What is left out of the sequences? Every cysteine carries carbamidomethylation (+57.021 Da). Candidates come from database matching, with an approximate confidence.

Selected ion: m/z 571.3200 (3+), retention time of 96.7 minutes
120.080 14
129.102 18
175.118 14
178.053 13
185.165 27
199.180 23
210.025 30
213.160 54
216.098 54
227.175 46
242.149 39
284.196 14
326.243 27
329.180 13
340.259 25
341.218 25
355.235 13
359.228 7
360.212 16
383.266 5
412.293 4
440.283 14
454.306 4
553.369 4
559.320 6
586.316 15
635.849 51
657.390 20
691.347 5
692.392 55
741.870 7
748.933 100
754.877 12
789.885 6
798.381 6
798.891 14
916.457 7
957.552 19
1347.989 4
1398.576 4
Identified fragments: 175.118 = y1, 216.098 = b2, 326.243 = int LLV, 329.180 = b3, 355.235 = int QLL, 559.320 = y5, 586.316 = y10^2, 635.849 = y11^2, 692.392 = y12^2, 748.933 = y13^2, 916.457 = y8
Peptide call: SQLLVVRPEMPSSLR
Certainty: almost certain
Modified residues: none
Bonds covered: 7 of 14
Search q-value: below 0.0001
Neutral mass: 1710.938 Da

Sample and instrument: Source organism: Caenorhabditis elegans. Cleavage enzyme: trypsin. The peptides were measured on Q Exactive.